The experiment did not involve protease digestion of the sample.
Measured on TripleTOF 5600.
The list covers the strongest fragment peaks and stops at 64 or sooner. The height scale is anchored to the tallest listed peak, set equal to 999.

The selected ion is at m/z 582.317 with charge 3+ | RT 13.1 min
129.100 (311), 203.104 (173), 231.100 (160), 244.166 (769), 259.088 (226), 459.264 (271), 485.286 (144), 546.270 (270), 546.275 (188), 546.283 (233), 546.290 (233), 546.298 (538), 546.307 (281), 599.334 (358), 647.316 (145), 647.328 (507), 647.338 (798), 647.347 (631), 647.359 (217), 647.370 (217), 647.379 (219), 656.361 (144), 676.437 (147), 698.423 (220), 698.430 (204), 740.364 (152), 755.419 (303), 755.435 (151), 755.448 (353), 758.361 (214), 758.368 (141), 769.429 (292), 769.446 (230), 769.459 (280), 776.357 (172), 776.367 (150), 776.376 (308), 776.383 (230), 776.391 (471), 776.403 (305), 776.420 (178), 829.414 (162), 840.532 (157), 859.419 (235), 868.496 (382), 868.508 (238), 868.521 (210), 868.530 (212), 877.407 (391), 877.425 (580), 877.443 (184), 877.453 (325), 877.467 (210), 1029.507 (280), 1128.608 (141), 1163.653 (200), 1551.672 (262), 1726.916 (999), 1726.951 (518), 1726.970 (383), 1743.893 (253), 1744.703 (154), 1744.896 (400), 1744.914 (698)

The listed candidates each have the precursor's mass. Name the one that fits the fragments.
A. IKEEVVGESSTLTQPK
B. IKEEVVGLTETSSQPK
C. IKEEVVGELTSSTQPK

B

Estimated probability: 0.99
Ions assigned:
y1-H2O: 129.10
y2: 244.17
y4: 459.26
b9++: 485.29
y5: 546.29
b5: 599.33
y6: 647.34
b6: 698.42
b7: 755.44
y7-H2O: 758.37
y7: 776.38
a8: 840.53
y8-H2O: 859.42
b8: 868.51
y8: 877.43
y10-H2O: 1029.51
y11-H2O: 1128.61